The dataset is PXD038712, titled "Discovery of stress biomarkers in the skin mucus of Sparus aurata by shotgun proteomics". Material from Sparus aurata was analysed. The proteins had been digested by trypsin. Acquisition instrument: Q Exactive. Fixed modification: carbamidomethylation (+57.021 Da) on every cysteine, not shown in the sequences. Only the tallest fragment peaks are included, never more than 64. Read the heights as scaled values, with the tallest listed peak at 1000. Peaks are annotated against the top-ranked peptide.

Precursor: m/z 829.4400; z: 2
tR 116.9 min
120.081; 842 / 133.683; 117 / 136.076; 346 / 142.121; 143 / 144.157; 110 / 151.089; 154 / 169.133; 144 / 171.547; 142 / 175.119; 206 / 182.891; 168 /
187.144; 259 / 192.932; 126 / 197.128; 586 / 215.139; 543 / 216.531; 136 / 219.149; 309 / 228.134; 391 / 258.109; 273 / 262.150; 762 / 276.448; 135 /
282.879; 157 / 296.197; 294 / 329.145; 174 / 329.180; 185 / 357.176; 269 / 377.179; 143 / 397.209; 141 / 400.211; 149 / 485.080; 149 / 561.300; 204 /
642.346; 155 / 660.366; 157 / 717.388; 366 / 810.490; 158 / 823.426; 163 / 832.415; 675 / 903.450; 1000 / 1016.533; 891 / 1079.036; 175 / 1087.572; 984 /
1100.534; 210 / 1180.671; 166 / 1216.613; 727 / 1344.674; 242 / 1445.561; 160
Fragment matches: 903.450 -> y8, 1087.572 -> y10, 1016.533 -> y9, 262.150 -> y2, 1216.613 -> y11, 832.415 -> y7, 197.128 -> b2-H2O, 215.139 -> b2, 228.134 -> int VQ, 717.388 -> y6, 296.197 -> b3-H2O, 258.109 -> int QE, 357.176 -> int VQE, 187.144 -> a2, 1344.674 -> y12, 175.119 -> y1, 329.180 -> int TVQ, 329.145 -> int QEA, 642.346 -> b6, 377.179 -> y3
Ranking: {"ITVQEALADNLIDSR": "confident, 99%"}
Mods: none | Formula: C70H120N20O26 | Calculated monoisotopic mass: 1656.8683 Da | Precursor mass error: -1.7 ppm | Bonds covered: 11 of 14 | Protein's organism: Sparus aurata | Stretches of unproven order: I1-T2, N10-I12